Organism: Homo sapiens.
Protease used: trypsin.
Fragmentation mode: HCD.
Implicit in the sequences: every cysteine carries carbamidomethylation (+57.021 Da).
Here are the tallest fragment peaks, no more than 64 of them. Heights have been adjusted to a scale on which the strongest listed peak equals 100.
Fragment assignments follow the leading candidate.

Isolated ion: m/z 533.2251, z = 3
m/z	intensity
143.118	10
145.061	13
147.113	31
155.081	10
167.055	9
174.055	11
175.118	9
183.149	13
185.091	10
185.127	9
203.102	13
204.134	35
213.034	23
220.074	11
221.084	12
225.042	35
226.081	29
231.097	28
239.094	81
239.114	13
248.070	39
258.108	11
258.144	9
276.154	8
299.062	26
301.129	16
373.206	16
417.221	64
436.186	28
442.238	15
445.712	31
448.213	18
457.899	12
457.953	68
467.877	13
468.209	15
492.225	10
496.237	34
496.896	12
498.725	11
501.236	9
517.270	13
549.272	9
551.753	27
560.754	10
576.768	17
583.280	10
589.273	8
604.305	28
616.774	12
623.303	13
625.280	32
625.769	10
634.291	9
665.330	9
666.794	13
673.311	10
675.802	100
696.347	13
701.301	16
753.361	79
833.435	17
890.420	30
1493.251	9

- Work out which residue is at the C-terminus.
  Lysine, i.e. K.

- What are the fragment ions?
  147.113: y1 | 276.154: y2 | 436.186: y3 | 549.272: y4 | 753.361: y6 | 890.420: y7 | 445.712: y7^2 | 496.237: y8^2 | 560.754: y9^2 | 625.280: y10^2 | 675.802: y11^2 | 248.070: b2 | 258.144: y2-H2O | 551.753: y9-H2O^2 | 666.794: y11-H2O^2 | 220.074: a2

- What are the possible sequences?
  SCTEETHGFICQ(deam)K, very high, 99%

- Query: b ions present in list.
  b2.